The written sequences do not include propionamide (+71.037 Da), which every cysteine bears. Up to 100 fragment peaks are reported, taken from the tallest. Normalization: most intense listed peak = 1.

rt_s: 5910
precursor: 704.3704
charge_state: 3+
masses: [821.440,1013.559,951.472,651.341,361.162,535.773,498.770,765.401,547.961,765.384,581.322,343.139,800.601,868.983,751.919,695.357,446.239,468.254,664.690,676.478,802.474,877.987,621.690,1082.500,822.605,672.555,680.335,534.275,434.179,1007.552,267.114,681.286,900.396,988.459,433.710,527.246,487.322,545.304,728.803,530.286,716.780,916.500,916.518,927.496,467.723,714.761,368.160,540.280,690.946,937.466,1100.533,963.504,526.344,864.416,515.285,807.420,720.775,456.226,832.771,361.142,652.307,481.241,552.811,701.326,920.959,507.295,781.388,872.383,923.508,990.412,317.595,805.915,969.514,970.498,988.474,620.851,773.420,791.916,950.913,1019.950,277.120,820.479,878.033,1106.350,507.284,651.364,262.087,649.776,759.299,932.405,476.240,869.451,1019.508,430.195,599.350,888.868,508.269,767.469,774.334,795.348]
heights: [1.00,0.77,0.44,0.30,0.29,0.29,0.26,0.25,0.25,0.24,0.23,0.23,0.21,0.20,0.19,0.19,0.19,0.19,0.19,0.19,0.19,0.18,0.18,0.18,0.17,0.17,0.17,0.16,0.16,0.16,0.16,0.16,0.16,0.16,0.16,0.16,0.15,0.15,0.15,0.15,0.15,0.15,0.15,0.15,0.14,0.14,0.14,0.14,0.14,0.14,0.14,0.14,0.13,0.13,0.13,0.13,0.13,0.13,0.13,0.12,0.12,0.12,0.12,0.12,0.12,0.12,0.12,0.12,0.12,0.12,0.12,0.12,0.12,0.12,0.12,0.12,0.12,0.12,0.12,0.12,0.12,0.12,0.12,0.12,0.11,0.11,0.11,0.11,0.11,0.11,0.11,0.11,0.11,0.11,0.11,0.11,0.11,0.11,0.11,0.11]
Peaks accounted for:
b3: 368.16
int(NSVE): 430.20
b8-NH3++: 467.72
b8++: 476.24
b4: 481.24
y4: 487.32
y9-NH3++: 498.77
y9++: 507.28
int(PNSVE): 527.25
y5-NH3: 599.35
b6: 651.34
b7: 765.38
y7: 802.47
y14-NH3++: 807.42
y8: 916.52
b8: 951.47
y9: 1013.56
Candidate: TEHLGLNWFPNSVENILK
Posterior probability: 0.99
Formula: C97H147N25O28; Error: +2.2 ppm; Share of listed intensity explained: 22%; Cleavages seen: 9 of 17; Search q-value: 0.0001; Protein's organism: Homo sapiens; Measured neutral mass: 2110.089 Da

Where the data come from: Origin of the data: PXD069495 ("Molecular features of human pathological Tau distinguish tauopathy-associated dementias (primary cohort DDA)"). This sample is of Homo sapiens origin. The sample: material: cerebral cortex; clinical group: chronic traumatic encephalopathy; extract: sarkosyl-insoluble fraction. Protein cleavage by trypsin. The peptides were measured on timsTOF Pro.